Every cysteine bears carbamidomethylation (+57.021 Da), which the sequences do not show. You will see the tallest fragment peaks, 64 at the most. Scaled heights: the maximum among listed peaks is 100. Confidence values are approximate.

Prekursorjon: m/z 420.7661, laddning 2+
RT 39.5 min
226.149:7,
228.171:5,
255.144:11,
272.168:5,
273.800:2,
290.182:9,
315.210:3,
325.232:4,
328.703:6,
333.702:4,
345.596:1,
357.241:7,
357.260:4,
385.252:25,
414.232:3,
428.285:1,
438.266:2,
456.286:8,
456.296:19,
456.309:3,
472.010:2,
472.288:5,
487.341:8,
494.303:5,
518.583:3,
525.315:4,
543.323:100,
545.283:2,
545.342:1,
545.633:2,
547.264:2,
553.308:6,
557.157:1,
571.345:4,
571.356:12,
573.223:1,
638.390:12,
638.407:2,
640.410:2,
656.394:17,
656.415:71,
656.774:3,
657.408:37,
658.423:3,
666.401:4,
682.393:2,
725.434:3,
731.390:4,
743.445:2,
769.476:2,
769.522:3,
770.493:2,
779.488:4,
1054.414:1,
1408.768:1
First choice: GLTLALPR
Confidence: 0.80
Precursor neutral mass: 839.518 Da
Annotation:
385.252: b4+
456.296: y4+
255.144: y2-NH3+
456.286: b5+
272.168: y2+
438.266: b5-H2O+
428.285: a5+
Apparently also in the isolation window: VATVSLPR (2+, m/z 421.76): y4+ 472.288, b6+ 571.345, y5+ 571.356, y7+ 743.445

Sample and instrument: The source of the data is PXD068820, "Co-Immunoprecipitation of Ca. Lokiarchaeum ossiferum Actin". The biological material was derived from Candidatus Lokiarchaeum ossiferum. Conditions of this sample: material: formaldehyde-crosslinked cell lysate; treatment: IgG beads (control); extract: immunoprecipitation, on-bead digest. The proteins were cleaved with trypsin. Tandem mass spectra were obtained on timsTOF HT.